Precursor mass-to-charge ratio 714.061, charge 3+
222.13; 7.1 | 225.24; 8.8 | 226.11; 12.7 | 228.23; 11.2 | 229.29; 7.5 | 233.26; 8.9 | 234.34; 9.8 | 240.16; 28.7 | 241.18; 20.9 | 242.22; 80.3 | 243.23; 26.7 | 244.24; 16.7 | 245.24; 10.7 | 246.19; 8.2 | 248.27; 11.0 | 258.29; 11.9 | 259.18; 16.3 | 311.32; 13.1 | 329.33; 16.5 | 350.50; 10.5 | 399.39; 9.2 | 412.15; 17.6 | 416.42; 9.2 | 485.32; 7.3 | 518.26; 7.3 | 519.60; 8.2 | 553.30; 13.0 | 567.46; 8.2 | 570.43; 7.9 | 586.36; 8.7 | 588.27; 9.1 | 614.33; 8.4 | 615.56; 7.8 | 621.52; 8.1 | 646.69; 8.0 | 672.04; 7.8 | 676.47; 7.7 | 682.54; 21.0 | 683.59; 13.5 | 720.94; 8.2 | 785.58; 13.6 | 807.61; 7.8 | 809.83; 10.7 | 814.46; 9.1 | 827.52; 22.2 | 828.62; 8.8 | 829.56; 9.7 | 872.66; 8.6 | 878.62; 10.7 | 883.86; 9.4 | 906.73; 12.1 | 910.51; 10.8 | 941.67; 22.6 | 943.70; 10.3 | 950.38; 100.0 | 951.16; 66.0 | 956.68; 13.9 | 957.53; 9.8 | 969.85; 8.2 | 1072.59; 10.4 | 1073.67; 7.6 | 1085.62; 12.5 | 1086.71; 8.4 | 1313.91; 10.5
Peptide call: IKSLEEELLEEKPWQLR
Confidence: very strong, 99%
Monoisotopic mass: 2139.1576 Da | Matched intensity: 39% | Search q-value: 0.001 | Measured neutral mass: 2139.161 Da | Order not fixed by the main ion series: L4-E5, K12-W14, Q15-R17
Annotation:
416.42,y3
827.52,y6
956.68,y7
1085.62,y8
720.94,y11++
785.58,y12++
906.73,y14++
950.38,y15++
676.47,y16+++
242.22,b2
329.33,b3
829.56,b7
225.24,b2-NH3
311.32,b3-H2O
553.30,b5-H2O
828.62,y6 13C
957.53,y7 13C
1086.71,y8 13C

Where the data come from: The biological material was derived from Gallus gallus. The protease here was trypsin. The experiment used LTQ Orbitrap Velos as its mass spectrometer. Fragments were measured at unit resolution, so match them within 0.5 m/z.